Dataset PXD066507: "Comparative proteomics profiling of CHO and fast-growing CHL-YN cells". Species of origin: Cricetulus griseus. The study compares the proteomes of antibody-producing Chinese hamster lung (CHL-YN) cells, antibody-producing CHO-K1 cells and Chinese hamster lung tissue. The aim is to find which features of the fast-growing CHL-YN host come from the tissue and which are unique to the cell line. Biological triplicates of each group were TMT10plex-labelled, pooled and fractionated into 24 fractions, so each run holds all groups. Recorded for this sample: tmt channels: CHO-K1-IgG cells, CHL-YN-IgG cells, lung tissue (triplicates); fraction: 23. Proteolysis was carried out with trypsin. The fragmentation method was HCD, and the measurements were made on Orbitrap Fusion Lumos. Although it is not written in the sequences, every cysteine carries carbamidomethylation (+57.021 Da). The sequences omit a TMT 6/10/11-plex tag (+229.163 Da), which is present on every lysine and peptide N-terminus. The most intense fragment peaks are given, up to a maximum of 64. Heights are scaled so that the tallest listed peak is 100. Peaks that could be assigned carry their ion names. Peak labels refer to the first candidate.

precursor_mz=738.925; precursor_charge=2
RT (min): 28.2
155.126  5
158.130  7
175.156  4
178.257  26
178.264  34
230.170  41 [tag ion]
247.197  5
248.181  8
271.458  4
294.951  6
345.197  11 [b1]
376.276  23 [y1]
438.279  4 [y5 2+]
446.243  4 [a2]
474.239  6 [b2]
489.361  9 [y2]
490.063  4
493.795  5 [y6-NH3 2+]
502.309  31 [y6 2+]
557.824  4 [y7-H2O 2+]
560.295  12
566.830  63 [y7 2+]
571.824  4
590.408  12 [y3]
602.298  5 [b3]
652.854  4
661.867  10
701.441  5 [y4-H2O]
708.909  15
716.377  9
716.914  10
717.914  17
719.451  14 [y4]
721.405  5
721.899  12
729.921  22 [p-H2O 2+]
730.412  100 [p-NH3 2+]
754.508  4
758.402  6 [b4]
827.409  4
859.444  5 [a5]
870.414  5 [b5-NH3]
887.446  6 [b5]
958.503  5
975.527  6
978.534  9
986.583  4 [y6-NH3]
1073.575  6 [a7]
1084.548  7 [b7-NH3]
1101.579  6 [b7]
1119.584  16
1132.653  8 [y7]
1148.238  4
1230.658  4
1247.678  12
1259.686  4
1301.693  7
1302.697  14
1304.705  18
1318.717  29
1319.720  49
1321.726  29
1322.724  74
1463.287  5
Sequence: DEQRETLK
Probability correct: 99%
PTMs: only the fixed ones
Molecular formula: C57[13C]8H111N15[15N]2O21
Share of listed intensity explained: 46%
Bonds covered: 7 of 7
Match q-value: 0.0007
Source protein: Alanine--tRNA ligase (Aars1, G3IG23)
Protein positions: 813-820
Species: Cricetulus griseus
Precursor neutral mass: 1475.835 Da
Residues whose order the peaks leave open: none